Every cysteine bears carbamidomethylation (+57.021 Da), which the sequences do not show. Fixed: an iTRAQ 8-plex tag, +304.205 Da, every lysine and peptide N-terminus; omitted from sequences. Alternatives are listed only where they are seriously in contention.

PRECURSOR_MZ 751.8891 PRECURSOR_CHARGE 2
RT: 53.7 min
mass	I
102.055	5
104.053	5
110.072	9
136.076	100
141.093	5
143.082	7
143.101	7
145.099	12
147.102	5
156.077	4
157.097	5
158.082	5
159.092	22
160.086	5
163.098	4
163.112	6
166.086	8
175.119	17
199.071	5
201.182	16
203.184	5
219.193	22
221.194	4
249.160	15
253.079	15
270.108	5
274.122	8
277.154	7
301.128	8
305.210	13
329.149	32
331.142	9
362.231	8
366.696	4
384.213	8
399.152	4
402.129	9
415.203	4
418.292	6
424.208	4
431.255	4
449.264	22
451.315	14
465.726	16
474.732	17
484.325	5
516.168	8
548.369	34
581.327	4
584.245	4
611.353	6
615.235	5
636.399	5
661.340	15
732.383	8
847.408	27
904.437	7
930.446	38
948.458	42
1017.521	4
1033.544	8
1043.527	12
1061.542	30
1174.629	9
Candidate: GSPDADTIIYF (firm, 99%)
Monoisotopic mass: 1501.7607 Da
Backbone bonds with an ion: 9 of 10
Protein: Translocon-associated protein subunit alpha (C7M84_024914, A0A423TZN8)
Observed mass: 1501.764 Da
Residues whose order the peaks leave open: P3-D4
Peak annotations: 136.076 (imm. Y) | 166.086 (y1) | 249.160 (internal IY-CO) | 277.154 (internal IY) | 305.210 (cleaved tag) | 329.149 (y2) | 362.231 (b1) | 399.152 (internal PDAD) | 431.255 (b2-H2O) | 449.264 (b2) | 661.340 (b4) | 732.383 (b5) | 847.408 (b6) | 930.446 (b7-H2O) | 948.458 (b7) | 1033.544 (a8) | 1043.527 (b8-H2O) | 1061.542 (b8) | 1174.629 (b9)

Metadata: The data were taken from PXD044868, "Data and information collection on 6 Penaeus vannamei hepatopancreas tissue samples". In terms of species, the sample is from Penaeus vannamei. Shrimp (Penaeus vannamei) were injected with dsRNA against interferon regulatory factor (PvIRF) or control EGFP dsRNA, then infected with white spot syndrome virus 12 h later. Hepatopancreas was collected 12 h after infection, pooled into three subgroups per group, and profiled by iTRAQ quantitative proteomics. Cleaved with trypsin. Instrument used: Q Exactive HF.